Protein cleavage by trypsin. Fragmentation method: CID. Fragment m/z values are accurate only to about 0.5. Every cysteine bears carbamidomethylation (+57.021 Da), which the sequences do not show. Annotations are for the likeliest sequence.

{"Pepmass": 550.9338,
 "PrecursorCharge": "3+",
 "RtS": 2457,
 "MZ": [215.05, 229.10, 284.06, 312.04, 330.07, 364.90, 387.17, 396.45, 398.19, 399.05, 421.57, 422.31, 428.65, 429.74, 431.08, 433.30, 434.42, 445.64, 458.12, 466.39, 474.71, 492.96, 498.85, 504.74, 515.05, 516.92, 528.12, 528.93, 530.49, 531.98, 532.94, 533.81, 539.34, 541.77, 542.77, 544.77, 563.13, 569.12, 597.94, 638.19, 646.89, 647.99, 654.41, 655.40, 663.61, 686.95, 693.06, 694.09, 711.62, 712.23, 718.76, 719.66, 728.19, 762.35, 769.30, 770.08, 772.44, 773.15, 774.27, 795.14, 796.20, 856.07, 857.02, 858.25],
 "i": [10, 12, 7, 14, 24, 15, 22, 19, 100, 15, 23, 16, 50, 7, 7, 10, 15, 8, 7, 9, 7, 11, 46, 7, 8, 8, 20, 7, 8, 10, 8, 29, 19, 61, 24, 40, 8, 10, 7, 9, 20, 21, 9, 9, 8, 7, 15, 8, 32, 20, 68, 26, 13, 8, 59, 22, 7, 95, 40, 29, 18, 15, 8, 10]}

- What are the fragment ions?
  y5 at 569.12; y7^2 +PE at 398.19; y11^2 at 597.94; y13^2 +EV at 711.62; b2 +DI at 229.10; b5 +EVA at 528.12; b8^2 +EQA at 428.65; b10^2 +PE at 541.77; a3 at 330.07; b5+i at 528.93

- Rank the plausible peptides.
  #1 DIEVAEQAPEYSATK, probability 0.95